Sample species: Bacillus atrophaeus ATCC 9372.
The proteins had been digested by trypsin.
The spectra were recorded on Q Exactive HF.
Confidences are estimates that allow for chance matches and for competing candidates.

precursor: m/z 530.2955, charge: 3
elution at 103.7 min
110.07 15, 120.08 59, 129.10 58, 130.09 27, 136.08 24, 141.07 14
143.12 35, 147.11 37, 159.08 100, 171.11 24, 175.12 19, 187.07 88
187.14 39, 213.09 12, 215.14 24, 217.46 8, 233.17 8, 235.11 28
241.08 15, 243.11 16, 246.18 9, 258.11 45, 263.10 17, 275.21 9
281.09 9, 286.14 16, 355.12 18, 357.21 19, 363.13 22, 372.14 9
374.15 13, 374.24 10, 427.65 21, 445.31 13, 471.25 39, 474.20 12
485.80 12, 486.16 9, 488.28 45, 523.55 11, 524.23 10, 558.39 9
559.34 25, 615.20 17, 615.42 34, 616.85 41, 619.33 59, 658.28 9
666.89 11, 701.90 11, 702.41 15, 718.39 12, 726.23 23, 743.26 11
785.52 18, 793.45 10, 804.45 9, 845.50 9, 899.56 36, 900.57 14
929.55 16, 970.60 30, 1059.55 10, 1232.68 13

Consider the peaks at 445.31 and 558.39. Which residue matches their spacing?
Between the peaks lies a gap of 113.08, matching leucine or isoleucine (L/I), for which the residue mass is 113.08.

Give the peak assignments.
y1 +K = 147.11, y2 +K = 275.21, y4 +GL = 445.31, y5 +L = 558.39, y6 +G = 615.42, y8 +GL = 785.52, y9 +N = 899.56, y10 +A = 970.60, y10^2+ = 485.80, y11^2+ +F = 559.34, y12 +D = 1232.68, y12^2+ = 616.85, y14^2+ +AV = 701.90, b2 +DA = 187.07, b3 +A = 258.11, y1-H2O = 129.10, y1-NH3 = 130.09, a2 = 159.08, internal AV-CO = 143.12, internal AV = 171.11, internal DF-CO = 235.11, internal ANG = 243.11, internal DF = 263.10, Imm-F = 120.08

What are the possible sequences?
DAAVDFANGLGLGLKK (prob. 99%)

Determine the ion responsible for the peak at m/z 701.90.
m/z 701.90 corresponds to y14^2+, i.e. the last 14 residues (AVDFANGLGLGLKK), charge 2+.

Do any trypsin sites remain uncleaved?
The chain stayed uncut after K15, which makes 1.